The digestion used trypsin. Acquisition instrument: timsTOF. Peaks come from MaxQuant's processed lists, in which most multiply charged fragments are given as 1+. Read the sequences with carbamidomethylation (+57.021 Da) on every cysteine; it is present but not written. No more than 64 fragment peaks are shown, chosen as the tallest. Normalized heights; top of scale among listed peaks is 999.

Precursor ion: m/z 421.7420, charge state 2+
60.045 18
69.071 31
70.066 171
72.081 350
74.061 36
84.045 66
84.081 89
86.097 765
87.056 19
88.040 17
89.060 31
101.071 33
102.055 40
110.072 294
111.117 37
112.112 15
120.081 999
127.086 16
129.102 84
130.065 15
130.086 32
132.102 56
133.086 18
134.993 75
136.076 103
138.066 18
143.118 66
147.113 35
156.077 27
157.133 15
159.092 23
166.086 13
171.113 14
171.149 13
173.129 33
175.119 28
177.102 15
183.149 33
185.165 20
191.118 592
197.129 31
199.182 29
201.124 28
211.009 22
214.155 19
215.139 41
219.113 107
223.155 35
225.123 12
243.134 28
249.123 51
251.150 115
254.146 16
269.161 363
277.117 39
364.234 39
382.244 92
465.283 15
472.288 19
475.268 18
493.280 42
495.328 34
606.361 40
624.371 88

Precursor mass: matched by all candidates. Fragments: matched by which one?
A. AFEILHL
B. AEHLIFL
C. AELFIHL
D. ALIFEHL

The answer is AFEILHL, option A.

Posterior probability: 95%
Ion assignments:
84.045  imm(E-H2O)
86.097  imm(L/I)
102.055  imm(E)
110.072  imm(H)
120.081  imm(F)
132.102  y1
191.118  a2
215.139  int(EI-CO)
219.113  b2
225.123  int(EI-H2O)
243.134  int(EI)
249.123  int(FE-CO)
251.150  y2-H2O
269.161  y2
277.117  int(FE)
364.234  y3-H2O
382.244  y3
493.280  int(EILH)
495.328  y4
606.361  y5-H2O
624.371  y5